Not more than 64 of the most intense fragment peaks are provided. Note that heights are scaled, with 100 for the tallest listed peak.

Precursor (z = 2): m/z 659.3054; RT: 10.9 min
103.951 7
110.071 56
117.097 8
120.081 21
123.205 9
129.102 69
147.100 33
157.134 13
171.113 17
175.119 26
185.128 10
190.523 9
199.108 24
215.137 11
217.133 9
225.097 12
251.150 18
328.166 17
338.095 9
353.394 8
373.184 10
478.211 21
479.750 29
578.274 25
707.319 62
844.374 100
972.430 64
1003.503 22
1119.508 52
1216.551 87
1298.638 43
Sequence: TPFQHEQGMSR - 99%
Modifications: none | Formula: C55H84N18O18S | Error: +2.3 ppm | Bonds covered: 7 of 10 | Precursor neutral mass: 1316.596 Da | Specificity: one end was not made by the enzyme | Stretches of unproven order: Q7-S10
Explained peaks: 110.07 Imm-H | 120.08 Imm-F | 171.11 a2+ | 175.12 y1+ | 199.11 b2+ | 328.17 b3-H2O+ | 478.21 y8-NH3++ | 578.27 y5+ | 707.32 y6+ | 844.37 y7+ | 972.43 y8+ | 1119.51 y9+ | 1216.55 y10+

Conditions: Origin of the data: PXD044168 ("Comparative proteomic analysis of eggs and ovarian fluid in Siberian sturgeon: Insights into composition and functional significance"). The analysed material came from Acipenser baerii. Protein cleavage by trypsin. Spectrometer: Orbitrap Exploris 480.